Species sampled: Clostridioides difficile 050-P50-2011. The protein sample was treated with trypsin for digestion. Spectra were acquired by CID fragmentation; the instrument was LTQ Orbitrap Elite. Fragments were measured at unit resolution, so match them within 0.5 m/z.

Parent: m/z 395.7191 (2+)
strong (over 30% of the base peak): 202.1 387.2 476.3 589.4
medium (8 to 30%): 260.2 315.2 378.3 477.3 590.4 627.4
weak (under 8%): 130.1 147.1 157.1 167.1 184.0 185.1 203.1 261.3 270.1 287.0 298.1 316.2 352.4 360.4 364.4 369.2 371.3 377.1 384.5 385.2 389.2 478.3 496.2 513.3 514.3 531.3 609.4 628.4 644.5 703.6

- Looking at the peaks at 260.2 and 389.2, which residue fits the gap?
  The gap comes to 129.0. The residue that fits is glutamate (E), residue mass 129.0.

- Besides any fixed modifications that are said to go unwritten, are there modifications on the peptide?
  No, none to report.

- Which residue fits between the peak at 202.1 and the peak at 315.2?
  It works out to 113.1, which fits leucine or isoleucine (L/I) (residue mass 113.1).

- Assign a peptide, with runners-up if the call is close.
  SNISELK - 99%

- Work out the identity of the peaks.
  147.1 (y1); 185.1 (b2-NH3); 202.1 (b2); 260.2 (y2); 298.1 (b3-NH3); 315.2 (b3); 352.4 (y6 2+); 371.3 (y3-H2O); 385.2 (b4-NH3); 389.2 (y3); 476.3 (y4); 477.3 (y4 iso1); 513.3 (b5-H2O); 531.3 (b5); 589.4 (y5); 590.4 (y5 iso1); 627.4 (b6-NH3); 628.4 (b6-NH3 iso1); 644.5 (b6)

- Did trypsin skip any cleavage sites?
  Missed cleavages: none.